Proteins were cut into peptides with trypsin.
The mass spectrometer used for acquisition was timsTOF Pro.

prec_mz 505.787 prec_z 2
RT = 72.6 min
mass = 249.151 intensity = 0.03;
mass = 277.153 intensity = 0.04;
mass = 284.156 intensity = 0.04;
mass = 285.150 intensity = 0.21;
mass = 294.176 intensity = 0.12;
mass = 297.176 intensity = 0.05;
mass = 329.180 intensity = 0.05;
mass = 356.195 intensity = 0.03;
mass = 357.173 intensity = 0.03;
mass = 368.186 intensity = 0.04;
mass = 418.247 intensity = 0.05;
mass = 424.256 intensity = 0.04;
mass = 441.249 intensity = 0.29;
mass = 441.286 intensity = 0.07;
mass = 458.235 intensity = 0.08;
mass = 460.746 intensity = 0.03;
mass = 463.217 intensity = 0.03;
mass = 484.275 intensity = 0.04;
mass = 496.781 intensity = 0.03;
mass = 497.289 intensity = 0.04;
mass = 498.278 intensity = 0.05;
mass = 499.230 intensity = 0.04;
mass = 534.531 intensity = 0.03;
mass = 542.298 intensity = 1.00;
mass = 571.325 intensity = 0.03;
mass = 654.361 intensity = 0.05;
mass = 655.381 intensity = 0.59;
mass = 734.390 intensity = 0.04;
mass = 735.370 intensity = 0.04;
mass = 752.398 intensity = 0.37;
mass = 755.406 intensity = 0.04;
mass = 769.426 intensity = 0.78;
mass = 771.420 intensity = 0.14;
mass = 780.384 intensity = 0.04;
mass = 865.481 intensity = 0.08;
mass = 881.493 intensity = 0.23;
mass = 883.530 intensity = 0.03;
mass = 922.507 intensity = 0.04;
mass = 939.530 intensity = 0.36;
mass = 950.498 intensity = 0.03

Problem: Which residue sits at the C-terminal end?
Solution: Lysine (K).

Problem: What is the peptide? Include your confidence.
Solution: AGLNITFFK
Certainty: 99%

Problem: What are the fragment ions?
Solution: 277.15 y2-NH3 | 329.18 int NIT | 356.20 b4 | 441.25 y3 | 496.78 p-H2O 2+ | 542.30 y4 | 655.38 y5 | 752.40 y6-NH3 | 769.43 y6 | 865.48 y7-NH3 | 922.51 y8-NH3 | 939.53 y8

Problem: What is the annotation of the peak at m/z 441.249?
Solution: The peak at m/z 441.249 is assigned to y3, which represents the last 3 residues (FFK), charge 1+.

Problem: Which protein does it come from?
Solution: Outermembrane protein (SAMN05444388_10461, A0A1M5M656), residues 246 to 254.